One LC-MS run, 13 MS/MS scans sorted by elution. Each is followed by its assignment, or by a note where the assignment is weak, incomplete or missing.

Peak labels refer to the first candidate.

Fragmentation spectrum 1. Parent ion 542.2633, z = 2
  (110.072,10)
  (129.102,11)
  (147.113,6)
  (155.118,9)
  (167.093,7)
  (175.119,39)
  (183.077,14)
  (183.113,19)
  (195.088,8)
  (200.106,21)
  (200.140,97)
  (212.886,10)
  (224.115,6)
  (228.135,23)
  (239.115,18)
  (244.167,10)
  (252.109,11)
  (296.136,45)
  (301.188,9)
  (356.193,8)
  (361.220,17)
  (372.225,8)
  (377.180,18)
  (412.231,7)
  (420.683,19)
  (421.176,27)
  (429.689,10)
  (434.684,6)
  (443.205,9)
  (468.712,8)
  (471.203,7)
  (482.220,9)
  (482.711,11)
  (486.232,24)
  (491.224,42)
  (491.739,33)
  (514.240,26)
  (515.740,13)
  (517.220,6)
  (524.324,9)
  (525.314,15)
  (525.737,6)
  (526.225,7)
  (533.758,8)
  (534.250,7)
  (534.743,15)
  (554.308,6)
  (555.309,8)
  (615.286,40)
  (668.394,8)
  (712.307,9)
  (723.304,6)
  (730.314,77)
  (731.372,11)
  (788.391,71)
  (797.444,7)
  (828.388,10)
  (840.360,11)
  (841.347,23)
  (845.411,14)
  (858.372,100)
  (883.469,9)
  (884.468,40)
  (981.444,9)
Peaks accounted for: none made
Candidate sequences: no confident match

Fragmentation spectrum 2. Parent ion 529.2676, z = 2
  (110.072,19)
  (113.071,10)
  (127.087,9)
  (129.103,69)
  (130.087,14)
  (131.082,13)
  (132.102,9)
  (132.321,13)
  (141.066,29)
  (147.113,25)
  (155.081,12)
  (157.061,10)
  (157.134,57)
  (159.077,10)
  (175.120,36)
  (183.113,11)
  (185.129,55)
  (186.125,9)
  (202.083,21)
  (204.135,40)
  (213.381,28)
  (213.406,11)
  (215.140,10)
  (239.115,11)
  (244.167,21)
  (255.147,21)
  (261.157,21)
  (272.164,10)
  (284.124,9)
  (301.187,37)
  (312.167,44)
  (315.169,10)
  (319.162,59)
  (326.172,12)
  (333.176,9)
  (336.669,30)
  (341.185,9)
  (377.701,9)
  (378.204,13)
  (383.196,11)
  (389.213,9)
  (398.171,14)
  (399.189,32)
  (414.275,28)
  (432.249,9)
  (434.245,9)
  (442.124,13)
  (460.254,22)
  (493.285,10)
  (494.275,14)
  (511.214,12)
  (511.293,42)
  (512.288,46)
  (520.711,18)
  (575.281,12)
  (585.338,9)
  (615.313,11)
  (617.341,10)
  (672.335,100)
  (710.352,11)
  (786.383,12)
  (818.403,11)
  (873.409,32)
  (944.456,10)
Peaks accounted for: none made
Candidate sequences: unassigned

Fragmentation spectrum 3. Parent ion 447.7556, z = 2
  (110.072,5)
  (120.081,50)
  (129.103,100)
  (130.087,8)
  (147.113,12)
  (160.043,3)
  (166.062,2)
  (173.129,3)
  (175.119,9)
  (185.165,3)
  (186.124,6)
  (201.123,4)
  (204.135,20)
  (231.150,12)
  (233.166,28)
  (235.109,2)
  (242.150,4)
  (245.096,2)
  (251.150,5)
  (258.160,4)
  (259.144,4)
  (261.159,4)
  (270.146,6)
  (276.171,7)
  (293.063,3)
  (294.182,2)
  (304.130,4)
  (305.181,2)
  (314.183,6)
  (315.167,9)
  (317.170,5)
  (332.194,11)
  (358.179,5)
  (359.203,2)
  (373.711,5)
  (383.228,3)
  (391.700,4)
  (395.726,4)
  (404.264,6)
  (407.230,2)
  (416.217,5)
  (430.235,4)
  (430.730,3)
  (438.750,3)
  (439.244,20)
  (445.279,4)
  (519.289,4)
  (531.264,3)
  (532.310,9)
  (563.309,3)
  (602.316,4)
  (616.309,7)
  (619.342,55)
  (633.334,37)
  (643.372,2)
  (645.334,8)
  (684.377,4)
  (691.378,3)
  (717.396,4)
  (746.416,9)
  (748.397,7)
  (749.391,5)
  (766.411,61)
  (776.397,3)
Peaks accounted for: 120.081 -> imm. F, 129.103 -> y1-H2O+, 130.087 -> y1-NH3+, 147.113 -> y1+, 173.129 -> internal-SL-CO, 186.124 -> y2-H2O+, 201.123 -> internal-SL, 204.135 -> y2+, 235.109 -> internal-FS, 242.150 -> internal-LQ, 258.160 -> b2-H2O+, 259.144 -> b2-NH3+, 276.171 -> b2+, 314.183 -> y3-H2O+, 315.167 -> y3-NH3+, 332.194 -> y3+, 416.217 -> internal-SSLQ, 438.750 -> p-H2O++, 439.244 -> p-NH3++, 445.279 -> y4+, 532.310 -> y5+, 602.316 -> y6-NH3+, 619.342 -> y6+, 691.378 -> b6+, 748.397 -> b7+, 749.391 -> y7-NH3+, 766.411 -> y7+
Candidate sequences:
1) KFSSLQGK, probability 0.99
Mods: none
Share of listed intensity explained: 66%
Cleavages seen: 7 of 7
Protein match: Glutathione peroxidase (gpx1b, A0A8M1N295)
Organism: Danio rerio

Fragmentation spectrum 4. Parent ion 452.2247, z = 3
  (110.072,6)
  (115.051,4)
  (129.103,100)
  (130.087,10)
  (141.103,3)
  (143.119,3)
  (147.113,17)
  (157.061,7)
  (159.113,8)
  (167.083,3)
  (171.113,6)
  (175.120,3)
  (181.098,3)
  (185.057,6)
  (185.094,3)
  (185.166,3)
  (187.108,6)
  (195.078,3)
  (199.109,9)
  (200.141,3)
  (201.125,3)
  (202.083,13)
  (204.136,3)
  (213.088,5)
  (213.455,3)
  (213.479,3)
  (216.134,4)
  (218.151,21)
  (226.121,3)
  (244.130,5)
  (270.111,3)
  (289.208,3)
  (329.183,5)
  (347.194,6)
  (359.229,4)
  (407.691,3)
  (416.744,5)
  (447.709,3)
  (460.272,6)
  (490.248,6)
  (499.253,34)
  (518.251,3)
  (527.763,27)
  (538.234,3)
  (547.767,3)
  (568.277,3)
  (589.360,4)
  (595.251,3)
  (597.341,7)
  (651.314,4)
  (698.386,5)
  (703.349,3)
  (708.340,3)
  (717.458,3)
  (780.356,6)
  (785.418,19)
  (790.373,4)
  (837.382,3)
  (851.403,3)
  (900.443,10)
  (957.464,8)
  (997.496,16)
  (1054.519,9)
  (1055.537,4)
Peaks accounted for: 110.072 -> imm. H, 129.103 -> a1+, 130.087 -> y1-NH3+, 147.113 -> y1+, 185.094 -> internal-PD-CO, 200.141 -> y2-H2O+, 201.125 -> y2-NH3+, 202.083 -> internal-SN, 213.088 -> internal-PD, 216.134 -> a2+, 218.151 -> y2+, 226.121 -> b2-H2O+, 244.130 -> b2+, 329.183 -> y3-H2O+, 347.194 -> y3+, 490.248 -> y9-H2O++, 499.253 -> y9++, 597.341 -> y5+, 651.314 -> internal-PDSTHI, 698.386 -> y6+, 785.418 -> y7+, 900.443 -> y8+, 997.496 -> y9+
Candidate sequences:
1) [+57.0215]-VSNPDSTHIEAK, probability 0.65
2) VSNPD[+57.0215]STHIEAK, probability 0.05
The peaks do not settle the modification site.

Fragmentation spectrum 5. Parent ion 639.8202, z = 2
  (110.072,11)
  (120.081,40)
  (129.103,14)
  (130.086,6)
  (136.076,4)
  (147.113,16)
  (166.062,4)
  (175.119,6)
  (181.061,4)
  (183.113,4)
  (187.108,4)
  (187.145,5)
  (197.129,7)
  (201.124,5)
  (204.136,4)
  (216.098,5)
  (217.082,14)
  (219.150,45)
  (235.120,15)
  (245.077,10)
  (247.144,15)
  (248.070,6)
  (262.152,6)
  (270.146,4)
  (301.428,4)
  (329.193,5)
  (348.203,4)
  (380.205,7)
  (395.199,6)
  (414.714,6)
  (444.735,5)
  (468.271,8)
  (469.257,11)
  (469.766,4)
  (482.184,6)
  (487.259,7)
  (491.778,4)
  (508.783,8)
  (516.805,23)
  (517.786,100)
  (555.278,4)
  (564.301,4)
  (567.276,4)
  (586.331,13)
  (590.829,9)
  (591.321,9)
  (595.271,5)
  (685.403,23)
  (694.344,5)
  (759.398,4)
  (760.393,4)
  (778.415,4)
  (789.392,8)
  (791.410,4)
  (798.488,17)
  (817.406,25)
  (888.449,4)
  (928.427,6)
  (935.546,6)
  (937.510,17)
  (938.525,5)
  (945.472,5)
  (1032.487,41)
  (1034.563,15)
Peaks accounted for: 120.081 -> imm. F, 129.103 -> y1-H2O+, 130.086 -> y1-NH3+, 147.113 -> y1+, 219.150 -> a2+, 247.144 -> b2+, 760.393 -> y6+, 817.406 -> y7+, 928.427 -> y8-NH3+, 945.472 -> y8+, 1032.487 -> y9+
Candidate sequences:
1) FVSQGD[+57.0215]EQALK, probability 0.40
2) FVSQGDE[+57.0215]QALK, probability 0.30
The peaks do not settle the modification site.

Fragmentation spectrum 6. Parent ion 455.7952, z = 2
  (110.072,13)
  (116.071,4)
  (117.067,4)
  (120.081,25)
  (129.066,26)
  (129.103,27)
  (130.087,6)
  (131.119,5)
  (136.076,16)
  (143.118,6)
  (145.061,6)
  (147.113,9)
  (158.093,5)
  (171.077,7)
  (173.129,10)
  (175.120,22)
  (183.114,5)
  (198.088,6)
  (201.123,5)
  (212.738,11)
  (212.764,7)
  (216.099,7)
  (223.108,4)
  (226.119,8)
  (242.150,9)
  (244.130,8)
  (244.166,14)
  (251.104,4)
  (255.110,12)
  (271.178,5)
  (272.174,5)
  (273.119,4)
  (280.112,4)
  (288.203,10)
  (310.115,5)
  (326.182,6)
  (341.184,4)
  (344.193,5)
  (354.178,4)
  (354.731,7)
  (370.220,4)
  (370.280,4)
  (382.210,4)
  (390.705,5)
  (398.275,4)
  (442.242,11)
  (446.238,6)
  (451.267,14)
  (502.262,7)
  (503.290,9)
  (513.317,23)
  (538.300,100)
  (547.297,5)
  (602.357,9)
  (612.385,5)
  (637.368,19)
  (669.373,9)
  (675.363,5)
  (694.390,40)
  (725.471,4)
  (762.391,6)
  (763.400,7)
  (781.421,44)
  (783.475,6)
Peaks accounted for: 158.093 -> y1-NH3+, 175.120 -> y1+, 271.178 -> y2-NH3+, 288.203 -> y2+, 370.280 -> a4+, 398.275 -> b4+, 513.317 -> y5+, 612.385 -> y6+, 725.471 -> y7+
Candidate sequences:
1) KGLVPAGIR, probability 0.85
Mods: none
Share of listed intensity explained: 12%
Cleavages seen: 5 of 8

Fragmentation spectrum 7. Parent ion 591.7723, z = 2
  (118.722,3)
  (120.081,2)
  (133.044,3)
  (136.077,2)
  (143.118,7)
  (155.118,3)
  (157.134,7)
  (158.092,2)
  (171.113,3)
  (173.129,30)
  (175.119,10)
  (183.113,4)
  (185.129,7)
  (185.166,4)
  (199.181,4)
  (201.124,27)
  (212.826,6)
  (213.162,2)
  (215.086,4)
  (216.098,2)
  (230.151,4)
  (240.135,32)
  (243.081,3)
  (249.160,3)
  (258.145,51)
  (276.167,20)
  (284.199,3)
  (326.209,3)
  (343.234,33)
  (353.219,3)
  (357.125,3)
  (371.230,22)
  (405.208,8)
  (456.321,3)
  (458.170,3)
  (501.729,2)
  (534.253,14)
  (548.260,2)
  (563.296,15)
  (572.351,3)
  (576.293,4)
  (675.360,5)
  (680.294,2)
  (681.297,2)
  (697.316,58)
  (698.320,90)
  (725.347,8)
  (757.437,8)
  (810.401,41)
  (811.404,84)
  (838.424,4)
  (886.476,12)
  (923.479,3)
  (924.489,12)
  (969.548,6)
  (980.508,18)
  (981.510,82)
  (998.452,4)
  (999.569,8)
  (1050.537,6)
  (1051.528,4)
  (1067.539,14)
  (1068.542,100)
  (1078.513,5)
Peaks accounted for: 133.044 -> imm. C(cam), 136.077 -> imm. Y, 158.092 -> y1-NH3+, 175.119 -> y1+, 548.260 -> y9++, 576.293 -> y5+, 675.360 -> y6+, 838.424 -> y7+, 998.452 -> y8+
Candidate sequences:
1) SPC[+57.0215]YVTGWGR, probability 0.80

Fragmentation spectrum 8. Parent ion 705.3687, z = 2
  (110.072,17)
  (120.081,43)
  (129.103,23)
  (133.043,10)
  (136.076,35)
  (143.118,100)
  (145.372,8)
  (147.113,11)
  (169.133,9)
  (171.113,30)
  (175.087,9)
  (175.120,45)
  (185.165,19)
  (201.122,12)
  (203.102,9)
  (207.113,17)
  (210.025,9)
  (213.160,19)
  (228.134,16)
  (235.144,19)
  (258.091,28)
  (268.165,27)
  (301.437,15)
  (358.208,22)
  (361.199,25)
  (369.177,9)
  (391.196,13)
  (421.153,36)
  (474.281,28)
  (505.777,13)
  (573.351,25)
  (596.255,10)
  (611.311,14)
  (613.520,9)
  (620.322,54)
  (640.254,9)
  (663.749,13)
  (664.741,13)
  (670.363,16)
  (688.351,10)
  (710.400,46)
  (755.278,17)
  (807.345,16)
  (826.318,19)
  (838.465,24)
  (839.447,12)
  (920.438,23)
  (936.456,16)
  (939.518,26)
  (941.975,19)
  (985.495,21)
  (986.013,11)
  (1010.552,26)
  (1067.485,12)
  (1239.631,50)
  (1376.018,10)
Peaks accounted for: 110.072 -> imm. H, 143.118 -> a2+, 171.113 -> b2+, 175.120 -> y1+, 185.165 -> internal-VL-CO, 213.160 -> internal-VL, 228.134 -> b3+, 361.199 -> y2+, 474.281 -> y3+, 505.777 -> y8++, 573.351 -> y4+, 611.311 -> y11-H2O++, 620.322 -> y11++, 710.400 -> y5+, 838.465 -> y6+, 936.456 -> b10+, 939.518 -> y7+, 1010.552 -> y8+, 1239.631 -> y11+
Candidate sequences:
1) GIGGDATQHVLWR, probability 0.99
Mods: none
Share of listed intensity explained: 50%
Cleavages seen: 10 of 12
Protein match: Platelet-activating factor acetylhydrolase IB subunit alpha1 (pafah1b3, Q7ZTU4)
Organism: Danio rerio

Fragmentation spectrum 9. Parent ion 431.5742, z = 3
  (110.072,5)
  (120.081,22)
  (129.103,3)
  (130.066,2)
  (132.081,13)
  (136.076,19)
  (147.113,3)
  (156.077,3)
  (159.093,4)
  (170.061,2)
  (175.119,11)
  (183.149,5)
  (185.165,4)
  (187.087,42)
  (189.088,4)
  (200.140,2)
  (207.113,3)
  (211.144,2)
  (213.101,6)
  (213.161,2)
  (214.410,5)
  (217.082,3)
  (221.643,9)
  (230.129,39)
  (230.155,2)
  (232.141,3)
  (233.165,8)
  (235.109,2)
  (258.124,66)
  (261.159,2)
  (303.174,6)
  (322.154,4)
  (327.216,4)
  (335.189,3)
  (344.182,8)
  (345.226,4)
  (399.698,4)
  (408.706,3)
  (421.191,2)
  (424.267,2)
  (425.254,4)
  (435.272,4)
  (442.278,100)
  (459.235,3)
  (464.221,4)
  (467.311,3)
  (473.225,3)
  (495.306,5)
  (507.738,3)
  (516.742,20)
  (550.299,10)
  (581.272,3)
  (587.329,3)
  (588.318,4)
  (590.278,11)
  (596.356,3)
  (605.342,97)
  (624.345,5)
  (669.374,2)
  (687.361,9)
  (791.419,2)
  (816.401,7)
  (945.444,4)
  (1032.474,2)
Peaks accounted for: 110.072 -> imm. H, 120.081 -> imm. F, 156.077 -> y1+, 213.101 -> y2+, 327.216 -> b3+, 335.189 -> y6++, 424.267 -> b4+, 459.235 -> y4+, 467.311 -> a5+, 495.306 -> b5+, 596.356 -> a6+, 624.345 -> b6+, 669.374 -> y6+
Candidate sequences:
1) RGIPAEPLFVGH, probability 0.70

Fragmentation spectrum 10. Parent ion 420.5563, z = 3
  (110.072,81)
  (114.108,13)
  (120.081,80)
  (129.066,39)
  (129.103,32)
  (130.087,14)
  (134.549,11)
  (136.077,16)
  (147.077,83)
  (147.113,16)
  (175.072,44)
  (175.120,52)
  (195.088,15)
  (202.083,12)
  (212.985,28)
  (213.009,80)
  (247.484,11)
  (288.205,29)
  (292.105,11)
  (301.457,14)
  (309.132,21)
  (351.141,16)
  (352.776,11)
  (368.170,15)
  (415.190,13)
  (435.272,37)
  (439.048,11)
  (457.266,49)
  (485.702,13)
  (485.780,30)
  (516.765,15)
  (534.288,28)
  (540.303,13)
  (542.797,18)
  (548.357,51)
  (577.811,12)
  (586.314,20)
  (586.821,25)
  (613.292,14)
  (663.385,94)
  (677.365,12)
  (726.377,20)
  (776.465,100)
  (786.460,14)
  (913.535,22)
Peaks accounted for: 110.072 -> imm. H, 120.081 -> imm. F, 147.077 -> a2+, 175.072 -> b2+, 175.120 -> y1+, 195.088 -> internal-GH, 202.083 -> internal-SN, 288.205 -> y2+, 309.132 -> internal-NGH, 435.272 -> y3+, 457.266 -> y7++, 485.780 -> y8++, 534.288 -> y9-NH3++, 542.797 -> y9++, 548.357 -> y4+, 577.811 -> y10-NH3++, 586.314 -> y10++, 586.821 -> y10++ M+1, 663.385 -> y5+, 776.465 -> y6+, 913.535 -> y7+
Candidate sequences:
1) SSNGHLDLFLR selected as M+1, probability 0.99
Mods: none
Share of listed intensity explained: 67%
Cleavages seen: 10 of 10

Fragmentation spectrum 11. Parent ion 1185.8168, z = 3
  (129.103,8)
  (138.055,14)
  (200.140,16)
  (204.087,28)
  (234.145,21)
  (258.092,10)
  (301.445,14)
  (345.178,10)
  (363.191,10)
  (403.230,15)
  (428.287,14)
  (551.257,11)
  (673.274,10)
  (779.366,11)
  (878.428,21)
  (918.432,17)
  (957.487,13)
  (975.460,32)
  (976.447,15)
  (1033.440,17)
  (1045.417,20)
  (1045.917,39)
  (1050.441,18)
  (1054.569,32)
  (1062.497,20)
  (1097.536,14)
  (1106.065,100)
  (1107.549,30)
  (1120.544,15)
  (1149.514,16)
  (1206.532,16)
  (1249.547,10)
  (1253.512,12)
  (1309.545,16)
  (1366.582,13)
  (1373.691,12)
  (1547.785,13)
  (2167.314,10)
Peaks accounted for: 129.103 -> y1-H2O+, 234.145 -> y2+, 345.178 -> y3-H2O+, 363.191 -> y3+, 673.274 -> b6-NH3+, 878.428 -> y7+, 975.460 -> y8+, 1045.417 -> y18++, 1045.917 -> y18++ M+1, 1050.441 -> b9+, 1062.497 -> y9+, 1149.514 -> y10+, 1206.532 -> y11+, 1253.512 -> y23++, 1366.582 -> y12+
Candidate sequences:
1) NFNAGWC[+57.0215]TVGASSNPC[+57.0215]SDTYC[+57.0215]GSSPESE[+57.0215]IESK, probability 0.20
2) NFNAGWC[+57.0215]TVGASSNPC[+57.0215]SDTYC[+57.0215]GSSPE[+57.0215]SEIESK, probability 0.20
The peaks do not settle the modification site.

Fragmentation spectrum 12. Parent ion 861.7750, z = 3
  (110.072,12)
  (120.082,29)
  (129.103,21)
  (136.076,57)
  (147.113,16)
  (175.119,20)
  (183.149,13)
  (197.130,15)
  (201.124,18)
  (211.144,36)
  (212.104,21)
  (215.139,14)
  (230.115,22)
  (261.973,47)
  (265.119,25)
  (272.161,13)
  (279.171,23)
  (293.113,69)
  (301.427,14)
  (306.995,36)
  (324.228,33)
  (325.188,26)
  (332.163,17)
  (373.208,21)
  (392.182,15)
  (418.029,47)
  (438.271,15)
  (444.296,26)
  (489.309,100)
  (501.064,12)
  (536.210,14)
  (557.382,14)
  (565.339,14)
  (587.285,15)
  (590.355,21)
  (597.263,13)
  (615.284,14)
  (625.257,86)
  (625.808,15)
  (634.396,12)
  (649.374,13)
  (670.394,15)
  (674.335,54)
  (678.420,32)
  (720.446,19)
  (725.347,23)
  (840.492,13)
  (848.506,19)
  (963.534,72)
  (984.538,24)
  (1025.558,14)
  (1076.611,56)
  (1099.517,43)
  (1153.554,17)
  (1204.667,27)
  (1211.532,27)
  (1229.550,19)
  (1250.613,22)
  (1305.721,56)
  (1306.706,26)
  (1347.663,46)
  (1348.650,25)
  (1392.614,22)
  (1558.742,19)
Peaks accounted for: 129.103 -> y1-H2O+, 136.076 -> imm. Y, 147.113 -> y1+, 265.119 -> a2+, 293.113 -> b2+, 325.188 -> internal-PLN, 392.182 -> b3+, 438.271 -> internal-PLNL, 625.808 -> y10++, 634.396 -> internal-PVPLNL, 674.335 -> y11++, 725.347 -> y6+, 1025.558 -> b9+, 1153.554 -> y9+, 1250.613 -> y10+, 1347.663 -> y11+, 1558.742 -> y13+
Candidate sequences:
1) YEVPVPLNLPNPPPLW[+31.9898]GEQTYK, probability 0.40

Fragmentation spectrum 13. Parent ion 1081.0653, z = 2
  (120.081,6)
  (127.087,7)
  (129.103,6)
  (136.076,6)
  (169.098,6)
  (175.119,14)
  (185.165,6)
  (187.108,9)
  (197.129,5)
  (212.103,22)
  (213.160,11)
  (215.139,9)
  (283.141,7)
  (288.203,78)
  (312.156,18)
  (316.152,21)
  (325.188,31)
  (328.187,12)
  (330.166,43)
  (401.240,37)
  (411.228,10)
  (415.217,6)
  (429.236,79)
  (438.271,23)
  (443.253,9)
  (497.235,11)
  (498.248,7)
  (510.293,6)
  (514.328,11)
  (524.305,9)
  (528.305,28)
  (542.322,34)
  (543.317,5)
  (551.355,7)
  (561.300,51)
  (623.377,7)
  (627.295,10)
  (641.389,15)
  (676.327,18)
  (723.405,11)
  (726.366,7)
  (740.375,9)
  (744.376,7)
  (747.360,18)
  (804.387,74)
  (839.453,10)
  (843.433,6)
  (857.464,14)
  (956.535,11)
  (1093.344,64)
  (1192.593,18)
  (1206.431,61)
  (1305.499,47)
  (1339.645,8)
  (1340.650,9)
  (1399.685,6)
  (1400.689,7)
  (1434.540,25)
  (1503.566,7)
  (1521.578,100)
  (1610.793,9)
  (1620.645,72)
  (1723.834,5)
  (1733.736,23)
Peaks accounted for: 120.081 -> imm. F, 127.087 -> a1+, 129.103 -> y1-H2O+, 187.108 -> y2-NH3+, 212.103 -> b2+, 325.188 -> b3+, 401.240 -> y4-NH3+, 438.271 -> b4+, 551.355 -> b5+, 723.405 -> b7+, 1192.593 -> y11+, 1339.645 -> y12+, 1340.650 -> y12+ M+1
Candidate sequences:
1) [+57.0215]-PGILLGDVFPNFEADTTIGK, probability 0.35

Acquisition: The sample was taken from Danio rerio. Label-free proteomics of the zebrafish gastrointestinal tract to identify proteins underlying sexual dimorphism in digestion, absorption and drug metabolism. Sample conditions: material: gastrointestinal tract. Enzyme: trypsin. Recorded with HCD fragmentation (instrument: Q Exactive HF).